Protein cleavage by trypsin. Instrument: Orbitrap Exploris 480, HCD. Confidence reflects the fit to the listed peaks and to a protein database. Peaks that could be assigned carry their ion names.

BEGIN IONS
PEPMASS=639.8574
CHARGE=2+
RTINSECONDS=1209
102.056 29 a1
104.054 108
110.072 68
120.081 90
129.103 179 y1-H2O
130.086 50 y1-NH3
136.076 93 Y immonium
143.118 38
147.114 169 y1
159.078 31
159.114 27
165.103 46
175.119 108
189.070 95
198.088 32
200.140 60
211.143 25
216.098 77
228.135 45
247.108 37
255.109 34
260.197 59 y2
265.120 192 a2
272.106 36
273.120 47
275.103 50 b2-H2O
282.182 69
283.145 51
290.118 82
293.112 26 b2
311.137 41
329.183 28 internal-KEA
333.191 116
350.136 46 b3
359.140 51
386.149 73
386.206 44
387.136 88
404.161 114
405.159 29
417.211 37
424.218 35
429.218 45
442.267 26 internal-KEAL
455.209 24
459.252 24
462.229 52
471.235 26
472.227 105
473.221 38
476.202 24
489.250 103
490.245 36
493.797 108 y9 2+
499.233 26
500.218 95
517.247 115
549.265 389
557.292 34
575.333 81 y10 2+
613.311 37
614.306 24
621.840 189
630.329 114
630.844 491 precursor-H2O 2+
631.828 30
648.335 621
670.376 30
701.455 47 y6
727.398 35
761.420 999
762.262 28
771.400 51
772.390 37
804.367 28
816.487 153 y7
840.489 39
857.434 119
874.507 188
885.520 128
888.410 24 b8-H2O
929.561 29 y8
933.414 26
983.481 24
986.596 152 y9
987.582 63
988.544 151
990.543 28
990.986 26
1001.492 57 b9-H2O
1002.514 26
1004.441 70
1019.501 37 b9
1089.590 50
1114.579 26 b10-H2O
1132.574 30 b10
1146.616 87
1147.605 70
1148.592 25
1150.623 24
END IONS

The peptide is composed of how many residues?
Residues: 11.

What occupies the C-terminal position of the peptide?
Lysine (K).

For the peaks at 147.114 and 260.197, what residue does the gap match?
The distance between the peaks is 113.083, which fits the residue mass of leucine or isoleucine (L/I), 113.084.

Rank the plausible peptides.
EYGIDKEALLK
P(correct): 99%

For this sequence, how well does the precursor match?
Expected m/z 639.8506; deviation +10.6 ppm.